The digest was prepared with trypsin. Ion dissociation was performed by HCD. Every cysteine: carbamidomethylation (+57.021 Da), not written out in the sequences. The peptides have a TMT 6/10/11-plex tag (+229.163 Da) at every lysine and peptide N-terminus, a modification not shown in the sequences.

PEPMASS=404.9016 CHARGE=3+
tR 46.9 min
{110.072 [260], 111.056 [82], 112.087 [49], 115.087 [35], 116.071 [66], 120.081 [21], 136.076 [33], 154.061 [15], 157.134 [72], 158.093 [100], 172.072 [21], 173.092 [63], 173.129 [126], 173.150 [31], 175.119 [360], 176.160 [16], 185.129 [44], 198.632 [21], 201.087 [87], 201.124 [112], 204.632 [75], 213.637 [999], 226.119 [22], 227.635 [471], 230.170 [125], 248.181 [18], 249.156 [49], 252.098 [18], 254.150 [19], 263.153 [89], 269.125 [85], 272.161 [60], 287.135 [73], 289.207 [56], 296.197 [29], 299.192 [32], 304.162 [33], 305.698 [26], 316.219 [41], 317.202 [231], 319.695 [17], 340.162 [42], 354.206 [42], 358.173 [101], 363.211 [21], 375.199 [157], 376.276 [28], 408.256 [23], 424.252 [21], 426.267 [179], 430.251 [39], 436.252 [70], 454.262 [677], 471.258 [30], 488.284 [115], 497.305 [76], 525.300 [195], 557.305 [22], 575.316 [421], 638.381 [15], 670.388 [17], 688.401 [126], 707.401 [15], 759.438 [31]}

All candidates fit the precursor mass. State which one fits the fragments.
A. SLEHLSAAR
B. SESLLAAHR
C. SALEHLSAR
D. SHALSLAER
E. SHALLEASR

SHALSLAER, labeled D.

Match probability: 99%
Matched peaks:
| m/z | ion |
|---|---|
| 454.262 | b2+ |
| 227.635 | b2++ |
| 575.316 | y5+ |
| 175.119 | y1+ |
| 110.072 | imm H |
| 317.202 | b1+ |
| 525.300 | b3+ |
| 426.267 | a2+ |
| 375.199 | y3+ |
| 173.129 | LS-CO internal |
| 688.401 | y6+ |
| 230.170 | whole tag |
| 488.284 | y4+ |
| 201.124 | LS internal |
| 358.173 | y3-NH3+ |
| 158.093 | y1-NH3+ |
| 263.153 | b3++ |
| 201.087 | AE internal |
| 497.305 | a3+ |
| 287.135 | y2-NH3+ |
| 157.134 | AL-CO internal |
| 436.252 | b2-H2O+ |
| 173.092 | AE-CO internal |
| 272.161 | ALS internal |
| 289.207 | a1+ |
| 112.087 | imm R-NH3 |
| 185.129 | AL internal |
| 354.206 | b5-H2O++ |
| 304.162 | y2+ |
| 759.438 | y7+ |
| 471.258 | y4-NH3+ |
| 557.305 | y5-H2O+ |
| 363.211 | b5++ |
| 254.150 | b3-H2O++ |
| 319.695 | b4++ |
| 670.388 | y6-H2O+ |
| 638.381 | b4+ |
| 707.401 | b5-H2O+ |